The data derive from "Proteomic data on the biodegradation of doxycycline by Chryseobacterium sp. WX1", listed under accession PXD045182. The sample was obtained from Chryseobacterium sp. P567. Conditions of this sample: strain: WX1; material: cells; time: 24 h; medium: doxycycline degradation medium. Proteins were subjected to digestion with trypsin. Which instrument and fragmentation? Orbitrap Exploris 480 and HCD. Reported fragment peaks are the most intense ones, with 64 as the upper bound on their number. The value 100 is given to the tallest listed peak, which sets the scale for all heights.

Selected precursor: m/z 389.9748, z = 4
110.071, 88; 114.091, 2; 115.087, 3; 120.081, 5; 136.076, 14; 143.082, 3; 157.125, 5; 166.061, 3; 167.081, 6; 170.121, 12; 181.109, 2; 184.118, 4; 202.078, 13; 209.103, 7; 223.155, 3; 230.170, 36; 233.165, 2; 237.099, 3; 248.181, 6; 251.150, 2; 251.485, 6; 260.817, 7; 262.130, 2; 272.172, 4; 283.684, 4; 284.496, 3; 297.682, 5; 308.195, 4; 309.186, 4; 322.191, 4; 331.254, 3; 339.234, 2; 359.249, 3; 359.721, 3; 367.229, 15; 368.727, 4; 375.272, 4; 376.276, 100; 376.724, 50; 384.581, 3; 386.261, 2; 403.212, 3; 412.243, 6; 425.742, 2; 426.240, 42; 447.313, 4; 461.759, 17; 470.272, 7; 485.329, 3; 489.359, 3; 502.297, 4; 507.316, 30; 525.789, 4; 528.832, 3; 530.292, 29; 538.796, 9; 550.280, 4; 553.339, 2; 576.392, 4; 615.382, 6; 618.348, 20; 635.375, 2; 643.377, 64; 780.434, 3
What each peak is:
  376.276 y1
  507.316 y2
  635.375 y3
  367.229 b1
  184.118 b1^2+
  530.292 b2
  643.377 b3
  322.191 b3^2+
  780.434 b4
  260.817 b4^3+
  426.240 b5^2+
  284.496 b5^3+
  461.759 b6^2+
  525.789 b7^2+
  359.249 y1-NH3
  618.348 y3-NH3
  339.234 a1
  502.297 a2
  615.382 a3
  115.087 internal AA-CO
  143.082 internal AA
  181.109 internal HA-CO
  209.103 internal HA
  223.155 internal IH-CO
  251.150 internal IH
  110.071 Imm-H
  136.076 Imm-Y
  230.170 tag ion
Assignment: (tmt)-HYIHAAQMK(tmt)
Probability correct: 0.50
Other candidates: (tmt)-HYLHAAQMK(tmt) (0.50)
The I/L forms fit the peaks equally well.